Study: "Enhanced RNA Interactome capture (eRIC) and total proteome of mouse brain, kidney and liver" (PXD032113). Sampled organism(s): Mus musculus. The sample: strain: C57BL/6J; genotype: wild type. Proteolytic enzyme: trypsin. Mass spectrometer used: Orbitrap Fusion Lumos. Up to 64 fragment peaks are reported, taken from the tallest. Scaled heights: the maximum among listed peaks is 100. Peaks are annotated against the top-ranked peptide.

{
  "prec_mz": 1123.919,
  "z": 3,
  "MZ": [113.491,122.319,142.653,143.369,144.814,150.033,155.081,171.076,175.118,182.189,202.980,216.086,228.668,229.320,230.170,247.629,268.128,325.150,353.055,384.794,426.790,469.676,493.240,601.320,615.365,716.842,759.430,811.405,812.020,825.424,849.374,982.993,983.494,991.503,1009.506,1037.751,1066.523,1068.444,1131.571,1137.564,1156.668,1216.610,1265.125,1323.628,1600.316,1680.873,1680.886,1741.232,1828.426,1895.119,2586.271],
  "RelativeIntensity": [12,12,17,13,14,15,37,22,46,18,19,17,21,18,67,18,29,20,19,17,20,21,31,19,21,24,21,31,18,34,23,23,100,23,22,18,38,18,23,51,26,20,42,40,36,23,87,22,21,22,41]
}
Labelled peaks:
175.12  y1
825.42  y9
1009.51  y11
1066.52  y12
1137.56  y13
1323.63  y15
1680.89  y16
983.49  y19^2+
1131.57  y23^2+
1216.61  y25^2+
1265.13  y26^2+
2586.27  y27
991.50  y11-H2O
155.08  int. GP
171.08  int. GP[+15.9949]
268.13  int. GPP[+15.9949]
325.15  int. GPP[+15.9949]G
493.24  int. PP[+15.9949]GPAG
615.37  int. K[+229.1629]GEA
230.17  cleaved tag
Likeliest peptide: [+229.1629]-GLTGP[+15.9949]IGPP[+15.9949]GPAGAP[+15.9949]GDK[+229.1629]GEAGPSGPP[+15.9949]GPTGAR, probability 25%; else [+229.1629]-GLTGPIGP[+15.9949]P[+15.9949]GPAGAP[+15.9949]GDK[+229.1629]GEAGPSGPP[+15.9949]GPTGAR, probability 5%
The site of the modification is ambiguous.
Measured neutral mass: 3368.735 Da